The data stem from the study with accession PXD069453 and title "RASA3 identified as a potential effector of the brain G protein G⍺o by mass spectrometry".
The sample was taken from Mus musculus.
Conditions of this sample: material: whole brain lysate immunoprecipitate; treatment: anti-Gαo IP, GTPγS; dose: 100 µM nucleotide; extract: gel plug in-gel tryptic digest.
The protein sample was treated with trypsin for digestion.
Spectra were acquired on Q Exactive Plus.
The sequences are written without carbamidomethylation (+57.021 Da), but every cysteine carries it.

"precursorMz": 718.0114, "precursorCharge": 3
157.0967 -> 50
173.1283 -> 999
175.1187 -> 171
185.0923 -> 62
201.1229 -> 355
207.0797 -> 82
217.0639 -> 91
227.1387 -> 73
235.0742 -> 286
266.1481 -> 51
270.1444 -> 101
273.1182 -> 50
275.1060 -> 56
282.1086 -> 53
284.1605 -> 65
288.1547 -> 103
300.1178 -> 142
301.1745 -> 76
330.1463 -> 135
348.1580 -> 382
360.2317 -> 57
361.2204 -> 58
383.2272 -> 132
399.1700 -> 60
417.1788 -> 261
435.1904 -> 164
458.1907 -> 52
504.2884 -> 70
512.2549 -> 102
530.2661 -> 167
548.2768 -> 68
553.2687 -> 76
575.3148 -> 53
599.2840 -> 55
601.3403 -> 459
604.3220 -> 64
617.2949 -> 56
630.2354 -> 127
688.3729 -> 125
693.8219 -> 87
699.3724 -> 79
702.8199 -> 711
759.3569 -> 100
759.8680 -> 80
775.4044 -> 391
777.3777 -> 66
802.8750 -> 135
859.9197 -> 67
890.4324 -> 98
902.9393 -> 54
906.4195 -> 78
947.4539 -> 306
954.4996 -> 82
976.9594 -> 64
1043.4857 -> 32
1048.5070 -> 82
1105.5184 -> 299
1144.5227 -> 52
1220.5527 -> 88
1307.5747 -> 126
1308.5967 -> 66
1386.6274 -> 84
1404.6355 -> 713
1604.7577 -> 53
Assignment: TVM(+15.99)SLSLPSDGTGDSSPGSGKR
Posterior probability: 99%
PTMs: oxidation on M3; Chemical formula: C86H146N26O36S; Error: +0.5 ppm; Matched intensity: 84%; Cleavages seen: 18 of 21; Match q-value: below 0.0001; Taxon: Mus musculus; Observed mass: 2151.012 Da
Matched peaks: y1 at 175.1187, y3 at 360.2317, y5 at 504.2884, y6 at 601.3403, y6²⁺ at 301.1745, y7 at 688.3729, y8 at 775.4044, y9 at 890.4324, y10 at 947.4539, y11 at 1048.5070, y12 at 1105.5184, y12²⁺ at 553.2687, y13 at 1220.5527, y14 at 1307.5747, y15 at 1404.6355, y15²⁺ at 702.8199, y16²⁺ at 759.3569, y17 at 1604.7577, y17²⁺ at 802.8750, y19²⁺ at 902.9393, b2 at 201.1229, b3 at 348.1580, b4 at 435.1904, b5 at 548.2768, y15-H2O at 1386.6274, y15-H2O²⁺ at 693.8219, b3-CH4SO at 284.1605, b3-H2O at 330.1463, b4-H2O at 417.1788, b5-H2O at 530.2661, b6-H2O at 617.2949, a2 at 173.1283, internal PS-CO at 157.0967, internal PS at 185.0923, internal M(+15.99)S-CO at 207.0797, internal M(+15.99)S-H2O at 217.0639, internal M(+15.99)S at 235.0742, internal SLS-H2O at 270.1444, internal PSD-H2O at 282.1086, internal SLS at 288.1547, internal PSD at 300.1178, internal PSDGT at 458.1907